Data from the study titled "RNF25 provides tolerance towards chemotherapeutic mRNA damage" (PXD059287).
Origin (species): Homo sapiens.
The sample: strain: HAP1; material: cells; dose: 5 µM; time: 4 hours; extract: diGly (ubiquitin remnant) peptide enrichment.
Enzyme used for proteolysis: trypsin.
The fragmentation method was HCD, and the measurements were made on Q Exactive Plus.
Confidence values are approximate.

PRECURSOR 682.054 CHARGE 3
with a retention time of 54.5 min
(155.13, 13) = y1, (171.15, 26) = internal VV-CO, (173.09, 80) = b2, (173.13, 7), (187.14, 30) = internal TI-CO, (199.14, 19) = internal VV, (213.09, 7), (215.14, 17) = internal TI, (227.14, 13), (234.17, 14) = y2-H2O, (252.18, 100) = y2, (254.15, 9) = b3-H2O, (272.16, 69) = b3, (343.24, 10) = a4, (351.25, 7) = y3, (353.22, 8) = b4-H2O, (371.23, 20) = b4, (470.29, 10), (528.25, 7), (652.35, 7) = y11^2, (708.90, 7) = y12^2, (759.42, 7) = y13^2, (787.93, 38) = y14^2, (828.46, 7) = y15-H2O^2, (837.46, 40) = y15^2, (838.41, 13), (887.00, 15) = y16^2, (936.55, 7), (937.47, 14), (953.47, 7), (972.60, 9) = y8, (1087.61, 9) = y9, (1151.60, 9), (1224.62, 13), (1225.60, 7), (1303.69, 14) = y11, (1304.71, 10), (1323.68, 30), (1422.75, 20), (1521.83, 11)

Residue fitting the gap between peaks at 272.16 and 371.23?
The peaks are 99.07 apart, matching valine (V) with residue mass 99.07.

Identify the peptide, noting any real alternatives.
TAVVVGTITDDVR[+10.0083]VQEVPK[+8.0142]
How sure: very high, 99%
Competing matches: none found

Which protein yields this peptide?
Large ribosomal subunit protein eL18 (RPL18, Q07020), residues 79 to 97.